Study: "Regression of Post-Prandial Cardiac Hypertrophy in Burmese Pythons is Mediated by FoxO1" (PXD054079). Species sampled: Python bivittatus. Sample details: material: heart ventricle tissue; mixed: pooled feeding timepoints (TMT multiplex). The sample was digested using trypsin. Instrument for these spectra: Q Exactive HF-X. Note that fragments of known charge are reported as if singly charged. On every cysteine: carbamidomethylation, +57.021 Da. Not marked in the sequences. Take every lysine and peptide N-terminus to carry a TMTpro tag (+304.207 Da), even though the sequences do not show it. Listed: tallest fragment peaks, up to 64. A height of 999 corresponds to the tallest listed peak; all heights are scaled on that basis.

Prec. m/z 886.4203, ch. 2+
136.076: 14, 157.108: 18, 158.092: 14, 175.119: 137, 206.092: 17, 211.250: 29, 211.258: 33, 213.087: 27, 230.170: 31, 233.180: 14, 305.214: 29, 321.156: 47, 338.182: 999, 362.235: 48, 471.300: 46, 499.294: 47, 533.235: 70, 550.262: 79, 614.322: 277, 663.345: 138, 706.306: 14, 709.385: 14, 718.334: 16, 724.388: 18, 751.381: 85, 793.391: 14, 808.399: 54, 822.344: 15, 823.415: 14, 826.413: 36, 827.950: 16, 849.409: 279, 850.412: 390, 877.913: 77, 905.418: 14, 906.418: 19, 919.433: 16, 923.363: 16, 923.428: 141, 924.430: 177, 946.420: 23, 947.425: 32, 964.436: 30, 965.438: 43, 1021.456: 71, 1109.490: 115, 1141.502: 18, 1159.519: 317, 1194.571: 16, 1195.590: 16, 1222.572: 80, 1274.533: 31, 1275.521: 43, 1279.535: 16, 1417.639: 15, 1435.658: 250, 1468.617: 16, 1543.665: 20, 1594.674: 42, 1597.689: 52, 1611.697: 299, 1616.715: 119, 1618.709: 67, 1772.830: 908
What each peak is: y1+ +R 175.119, y2+ +Y 338.182, y4+ +PD 550.262, y5+ +L 663.345, y7+ +GE 849.409, y8+ +N[Deamidated] 964.436, y9+ +G 1021.456, b1+ +G 362.235, b2+ +H 499.294, b3+ +D 614.322, b4+ +H 751.381, b5+ +G 808.399, b6+ +N[Deamidated] 923.428, b8+ +GE 1109.490, b9+ +L 1222.572, y1-H2O+ 157.108, y1-NH3+ 158.092, y2-NH3+ 321.156, y4-NH3+ 533.235, y8-H2O+ 946.420, b6-H2O+ 905.418, b11-NH3+ 1417.639, a2+ 471.300, parent-NH3++ 877.913, internal PD 213.087, imm. Y 136.076, intact tag 305.214
Likeliest peptide: GHDHGN[Deamidated]GELPDYR (99%)
Intensity explained: 48%
Cleavages seen: 10 of 12
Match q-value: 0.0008
Protein: NADH dehydrogenase [ubiquinone] 1 beta subcomplex subunit 3 (NDUFB3, A0A9F2KVY0)
Position in protein: 2-14
Organism: Python bivittatus
Neutral mass: 1770.826 Da
Order not shown by the fragments: G7-E8, P10-D11